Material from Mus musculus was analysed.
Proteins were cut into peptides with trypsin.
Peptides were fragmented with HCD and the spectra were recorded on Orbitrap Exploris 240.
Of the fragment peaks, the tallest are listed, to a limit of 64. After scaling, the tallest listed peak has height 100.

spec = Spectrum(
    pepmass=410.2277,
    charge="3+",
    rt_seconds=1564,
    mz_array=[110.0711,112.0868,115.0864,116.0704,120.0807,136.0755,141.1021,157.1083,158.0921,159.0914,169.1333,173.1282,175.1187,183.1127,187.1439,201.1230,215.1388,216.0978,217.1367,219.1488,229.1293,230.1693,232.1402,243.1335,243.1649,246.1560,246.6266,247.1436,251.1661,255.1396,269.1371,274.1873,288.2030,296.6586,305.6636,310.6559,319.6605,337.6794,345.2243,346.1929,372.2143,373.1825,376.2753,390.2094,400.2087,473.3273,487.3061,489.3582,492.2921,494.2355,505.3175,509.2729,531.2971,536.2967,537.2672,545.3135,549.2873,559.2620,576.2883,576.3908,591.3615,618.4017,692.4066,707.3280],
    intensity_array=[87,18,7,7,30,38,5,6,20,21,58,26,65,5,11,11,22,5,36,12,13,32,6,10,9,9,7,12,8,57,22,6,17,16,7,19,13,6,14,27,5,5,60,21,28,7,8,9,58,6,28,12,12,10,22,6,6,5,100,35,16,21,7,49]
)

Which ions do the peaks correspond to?
- 110.0711: Imm-H
- 112.0868: Imm-R-NH3
- 120.0807: Imm-F
- 157.1083: y1-H2O
- 158.0921: y1-NH3
- 159.0914: Imm-W
- 175.1187: y1
- 229.1293: y2-NH3
- 246.1560: y2
- 269.1371: b4++
- 310.6559: b5-H2O++
- 319.6605: b5++
- 345.2243: y3
- 372.2143: a3
- 400.2087: b3
- 492.2921: y4
- 509.2729: a4
- 537.2672: b4
- 591.3615: y5
- 692.4066: y6

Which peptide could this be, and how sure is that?
1. RWGHTVFVAR (very high)